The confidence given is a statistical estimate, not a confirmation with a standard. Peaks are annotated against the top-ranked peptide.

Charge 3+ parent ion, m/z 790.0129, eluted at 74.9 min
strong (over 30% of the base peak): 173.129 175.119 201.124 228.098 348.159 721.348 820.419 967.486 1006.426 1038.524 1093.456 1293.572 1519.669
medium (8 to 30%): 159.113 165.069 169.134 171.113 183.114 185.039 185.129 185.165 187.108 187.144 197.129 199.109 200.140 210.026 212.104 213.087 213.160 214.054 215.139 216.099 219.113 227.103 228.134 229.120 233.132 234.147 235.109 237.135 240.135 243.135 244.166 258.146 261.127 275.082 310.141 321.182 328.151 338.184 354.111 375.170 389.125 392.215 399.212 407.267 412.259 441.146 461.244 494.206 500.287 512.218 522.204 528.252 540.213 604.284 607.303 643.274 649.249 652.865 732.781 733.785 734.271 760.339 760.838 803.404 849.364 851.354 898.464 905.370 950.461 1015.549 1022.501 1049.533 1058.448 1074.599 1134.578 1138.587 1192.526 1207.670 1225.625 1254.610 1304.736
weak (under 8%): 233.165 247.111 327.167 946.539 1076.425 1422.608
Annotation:
| m/z | ion |
|---|---|
| 1093.456 | y9 |
| 173.129 | a2 |
| 348.159 | b3 |
| 201.124 | b2 |
| 175.119 | y1 |
| 1293.572 | y11 |
| 1006.426 | y8 |
| 1519.669 | y13 |
| 528.252 | y4 |
| 905.370 | y7 |
| 1192.526 | y10 |
| 310.141 | int(PET-H2O) |
| 760.838 | y13^2 iso1 |
| 399.212 | y3 |
| 760.339 | y13^2 |
| 643.274 | y5 |
| 328.151 | int(PET) |
| 849.364 | b7 |
| 375.170 | int(M[Oxidation]IN) |
| 389.125 | int(NC[Carbamidomethyl]N) |
| 183.114 | b2-H2O |
| 461.244 | b4 |
| 1422.608 | y12 |
| 1076.425 | y9-NH3 |
Peptide matches:
  TVM[Oxidation]INC[Carbamidomethyl]NPETVSTDFDESHR - 99%
Chemical formula: C96H150N28O38S2; Monoisotopic mass: 2367.0107 Da; Intensity explained: 38%; Cleavages seen: 14 of 19; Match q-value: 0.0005; Observed mass: 2367.017 Da; Residues the ladder does not order: T1-V2, N5-N7, D14-F15, S18-H19

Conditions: Proteins were digested with trypsin. Spectra from Q Exactive.